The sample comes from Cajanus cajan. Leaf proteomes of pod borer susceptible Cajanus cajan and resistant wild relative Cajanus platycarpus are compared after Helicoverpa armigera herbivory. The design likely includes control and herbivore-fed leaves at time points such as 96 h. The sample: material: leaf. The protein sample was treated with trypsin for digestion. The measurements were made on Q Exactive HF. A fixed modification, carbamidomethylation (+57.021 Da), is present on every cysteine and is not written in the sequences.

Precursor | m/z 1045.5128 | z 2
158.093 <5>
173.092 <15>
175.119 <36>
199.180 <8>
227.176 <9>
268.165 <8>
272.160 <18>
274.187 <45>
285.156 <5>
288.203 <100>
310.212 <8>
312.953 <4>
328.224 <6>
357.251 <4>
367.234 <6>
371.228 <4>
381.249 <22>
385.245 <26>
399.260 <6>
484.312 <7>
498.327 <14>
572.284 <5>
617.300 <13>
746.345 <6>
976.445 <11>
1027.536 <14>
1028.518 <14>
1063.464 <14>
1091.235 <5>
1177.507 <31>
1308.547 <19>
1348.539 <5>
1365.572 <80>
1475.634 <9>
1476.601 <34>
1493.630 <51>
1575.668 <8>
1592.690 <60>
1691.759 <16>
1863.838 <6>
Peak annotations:
ion	m/z
y1	175.119
y2	274.187
y5	617.300
y6	746.345
y9	1063.464
y10	1177.507
y11	1308.547
y12	1365.572
y13	1493.630
y14	1592.690
y15	1691.759
y17	1863.838
b2	227.176
b3	328.224
b4	399.260
b5	498.327
y1-NH3	158.093
y12-NH3	1348.539
y13-NH3	1476.601
y14-NH3	1575.668
b3-H2O	310.212
b4-H2O	381.249
a2	199.180
internal-TA	173.092
internal-TAV	272.160
internal-VQG	285.156
internal-TAVV	371.228
internal-LTAV	385.245
Rank 1: ILTAVVQGMNSTEENNDVR
Confidence: firm
Theoretical neutral mass: 2089.0110 Da; Mass error: +0.0 ppm; Share of listed intensity explained: 75%; Backbone bonds with an ion: 13 of 18; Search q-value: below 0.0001; Organism: Cajanus cajan